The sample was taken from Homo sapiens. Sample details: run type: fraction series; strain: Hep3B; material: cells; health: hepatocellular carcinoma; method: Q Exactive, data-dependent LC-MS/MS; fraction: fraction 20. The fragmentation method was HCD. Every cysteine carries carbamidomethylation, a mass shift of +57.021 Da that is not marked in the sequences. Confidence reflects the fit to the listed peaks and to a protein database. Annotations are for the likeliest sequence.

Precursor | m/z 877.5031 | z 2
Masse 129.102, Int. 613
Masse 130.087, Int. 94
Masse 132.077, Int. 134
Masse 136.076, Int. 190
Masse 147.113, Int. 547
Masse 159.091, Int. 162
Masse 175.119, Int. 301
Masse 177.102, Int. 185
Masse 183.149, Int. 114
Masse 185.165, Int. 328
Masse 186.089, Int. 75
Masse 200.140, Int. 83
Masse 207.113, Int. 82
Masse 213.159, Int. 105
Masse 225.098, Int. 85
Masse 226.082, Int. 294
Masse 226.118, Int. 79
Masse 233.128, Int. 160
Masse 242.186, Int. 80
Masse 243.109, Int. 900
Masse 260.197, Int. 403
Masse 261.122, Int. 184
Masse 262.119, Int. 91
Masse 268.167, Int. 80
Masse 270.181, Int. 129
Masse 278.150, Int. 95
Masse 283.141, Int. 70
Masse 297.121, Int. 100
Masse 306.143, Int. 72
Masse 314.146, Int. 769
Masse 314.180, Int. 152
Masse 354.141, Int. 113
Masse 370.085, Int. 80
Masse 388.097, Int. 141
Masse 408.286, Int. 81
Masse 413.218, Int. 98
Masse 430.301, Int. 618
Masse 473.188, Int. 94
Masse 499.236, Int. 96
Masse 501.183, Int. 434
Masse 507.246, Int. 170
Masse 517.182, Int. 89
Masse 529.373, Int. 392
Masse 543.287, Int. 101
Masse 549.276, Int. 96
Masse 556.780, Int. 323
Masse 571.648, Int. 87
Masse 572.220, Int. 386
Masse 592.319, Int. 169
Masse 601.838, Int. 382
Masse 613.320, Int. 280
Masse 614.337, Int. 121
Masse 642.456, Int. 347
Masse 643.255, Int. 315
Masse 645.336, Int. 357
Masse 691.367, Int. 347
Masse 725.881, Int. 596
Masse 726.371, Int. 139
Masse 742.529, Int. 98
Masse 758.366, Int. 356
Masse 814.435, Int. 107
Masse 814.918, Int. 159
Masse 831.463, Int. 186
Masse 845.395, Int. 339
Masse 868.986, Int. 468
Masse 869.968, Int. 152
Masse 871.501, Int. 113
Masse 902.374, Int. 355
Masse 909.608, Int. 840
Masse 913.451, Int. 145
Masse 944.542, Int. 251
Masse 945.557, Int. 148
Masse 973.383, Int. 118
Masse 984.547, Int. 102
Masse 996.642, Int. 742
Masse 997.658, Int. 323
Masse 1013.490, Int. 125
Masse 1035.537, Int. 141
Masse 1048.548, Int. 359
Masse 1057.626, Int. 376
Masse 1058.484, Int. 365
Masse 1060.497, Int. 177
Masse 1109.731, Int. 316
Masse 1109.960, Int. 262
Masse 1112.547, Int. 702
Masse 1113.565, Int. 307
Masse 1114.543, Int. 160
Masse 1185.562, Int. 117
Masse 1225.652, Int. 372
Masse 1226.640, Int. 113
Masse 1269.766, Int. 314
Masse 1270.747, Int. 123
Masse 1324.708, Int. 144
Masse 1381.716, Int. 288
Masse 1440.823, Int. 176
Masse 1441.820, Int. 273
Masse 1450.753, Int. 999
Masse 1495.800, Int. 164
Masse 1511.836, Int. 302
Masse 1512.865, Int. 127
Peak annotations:
147.113 → y1 +K
260.197 → y2 +L
430.301 → y4 +GL
529.373 → y5 +V
642.456 → y6 +I
909.608 → y9 +PAV
996.642 → y10 +S
1109.731 → y11 +L
1269.766 → y12 +C
1440.823 → y14 +GN
1511.836 → y15 +A
314.180 → b3 +KNA
758.366 → b7
845.395 → b8 +S
1013.490 → b10 +PA
507.246 → b10^2
1112.547 → b11 +V
556.780 → b11^2
1225.652 → b12 +I
613.320 → b12^2
1324.708 → b13 +V
1381.716 → b14 +G
691.367 → b14^2
129.102 → y1-H2O
130.087 → y1-NH3
242.186 → y2-H2O
226.118 → b2-NH3
868.986 → parent-NH3^2
243.109 → int NAG
268.167 → int PAV
270.181 → int IVG
1441.820 → y14 isotope
Top hit: KNAGNCLSPAVIVGLLK
Posterior probability: 99%
Close rivals: none in contention
Modified residues: only the fixed ones | Molecular formula: C77H136N22O22S | Matched intensity: 45% | Cleavages seen: 13 of 16 | Protein's organism: Homo sapiens | Stretches of unproven order: K1-N2, G4-N5, P9-A10